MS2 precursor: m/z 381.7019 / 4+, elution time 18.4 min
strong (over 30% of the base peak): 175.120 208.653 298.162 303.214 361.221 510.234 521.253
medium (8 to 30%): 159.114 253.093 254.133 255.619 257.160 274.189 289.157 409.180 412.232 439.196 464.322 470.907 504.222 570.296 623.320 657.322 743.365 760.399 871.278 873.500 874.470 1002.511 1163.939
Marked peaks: y1 at 175.120, y3^2+ at 208.653, y2 at 303.214, y12^3+ at 470.907, y6 at 760.399, y11^2+ at 657.322, y6^3+ at 254.133, y9^2+ at 570.296, y4-18^2+ at 257.160, y6-17 at 743.365, y8 at 1002.511
Candidate sequences:
- LPSSHELNDDIKR (confident)
Error: +3.0 ppm
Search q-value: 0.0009
Order taken from the database: E6-L7, N8-D10
Probable co-eluting peptide: SVHDALC(+57.02)SVR [z=3] - y2 at 274.189, y3 at 361.221, b4 at 439.196, b5 at 510.234, y4 at 521.253, b6 at 623.320

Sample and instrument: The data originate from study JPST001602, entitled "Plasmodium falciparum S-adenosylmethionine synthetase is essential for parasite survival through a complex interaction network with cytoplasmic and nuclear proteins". Enzyme: trypsin. The fragmentation method was HCD.